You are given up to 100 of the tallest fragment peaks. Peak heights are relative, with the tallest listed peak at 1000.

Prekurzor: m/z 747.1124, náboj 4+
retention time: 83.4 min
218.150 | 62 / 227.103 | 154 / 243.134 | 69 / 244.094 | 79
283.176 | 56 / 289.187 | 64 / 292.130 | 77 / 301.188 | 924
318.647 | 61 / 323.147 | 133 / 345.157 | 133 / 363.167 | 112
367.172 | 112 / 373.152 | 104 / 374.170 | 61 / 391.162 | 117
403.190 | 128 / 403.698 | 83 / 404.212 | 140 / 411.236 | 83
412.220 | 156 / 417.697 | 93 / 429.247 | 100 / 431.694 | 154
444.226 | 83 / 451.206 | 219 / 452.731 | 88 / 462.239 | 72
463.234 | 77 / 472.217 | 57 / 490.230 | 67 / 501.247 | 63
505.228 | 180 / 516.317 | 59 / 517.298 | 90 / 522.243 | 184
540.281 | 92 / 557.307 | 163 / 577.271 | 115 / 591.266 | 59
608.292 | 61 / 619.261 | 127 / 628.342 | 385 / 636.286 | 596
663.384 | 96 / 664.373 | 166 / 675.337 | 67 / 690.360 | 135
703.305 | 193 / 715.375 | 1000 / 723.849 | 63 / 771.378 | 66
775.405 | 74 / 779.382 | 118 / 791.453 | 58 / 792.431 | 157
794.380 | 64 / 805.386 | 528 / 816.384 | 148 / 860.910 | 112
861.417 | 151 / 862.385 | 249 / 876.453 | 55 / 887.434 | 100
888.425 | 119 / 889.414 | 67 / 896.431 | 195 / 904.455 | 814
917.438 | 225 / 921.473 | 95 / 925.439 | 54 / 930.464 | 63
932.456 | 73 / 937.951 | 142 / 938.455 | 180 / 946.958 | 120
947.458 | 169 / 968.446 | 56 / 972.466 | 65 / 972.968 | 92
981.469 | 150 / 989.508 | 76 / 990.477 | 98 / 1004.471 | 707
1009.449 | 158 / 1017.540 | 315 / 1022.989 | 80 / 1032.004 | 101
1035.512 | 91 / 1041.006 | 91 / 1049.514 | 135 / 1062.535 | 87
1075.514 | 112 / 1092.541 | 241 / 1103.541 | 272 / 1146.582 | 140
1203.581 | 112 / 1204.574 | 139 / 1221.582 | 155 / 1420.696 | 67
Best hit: ANHQANPEFLNLAHYATSTW[Trp->Kynurenin]SAQQPGK
Reliability: 90%
Calculated mass: 2984.4165 Da | Share of listed intensity explained: 50% | Bonds covered: 21 of 26 | Observed mass: 2984.420 Da
Peak identities:
m/z 227.103: internal PE
m/z 283.176: y3-H2O
m/z 292.130: internal TW[Trp->Kynurenin]
m/z 301.188: y3
m/z 318.647: b6^2
m/z 323.147: b3
m/z 367.172: b7^2
m/z 374.170: internal PEF
m/z 411.236: y4-H2O
m/z 412.220: y4-NH3
m/z 429.247: y4
m/z 431.694: b8^2
m/z 444.226: y8-H2O^2
m/z 451.206: b4
m/z 505.228: b9^2
m/z 522.243: b5
m/z 540.281: y5-NH3
m/z 557.307: y5
m/z 608.292: a6
m/z 619.261: b6-NH3
m/z 628.342: y6
m/z 636.286: b6
m/z 675.337: b12^2
m/z 715.375: y7
m/z 779.382: b14^2
m/z 860.910: b15^2
m/z 861.417: b15^2 M+1
m/z 862.385: b8
m/z 887.434: y8-H2O
m/z 888.425: y24^3
m/z 896.431: b16^2
m/z 932.456: y17^2
m/z 937.951: b17-H2O^2
m/z 938.455: b17-NH3^2
m/z 946.958: b17^2
m/z 947.458: b17^2 M+1
m/z 981.469: b18-H2O^2
m/z 990.477: b18^2
m/z 1009.449: b9
m/z 1032.004: b19-H2O^2
m/z 1041.006: b19^2
m/z 1062.535: y19^2
m/z 1075.514: y10-H2O
m/z 1420.696: b13

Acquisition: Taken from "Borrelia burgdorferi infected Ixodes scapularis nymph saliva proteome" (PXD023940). Conditions of this sample: organism: Ixodes scapularis; material: saliva. The digesting enzyme was trypsin. Acquisition was done on Q Exactive.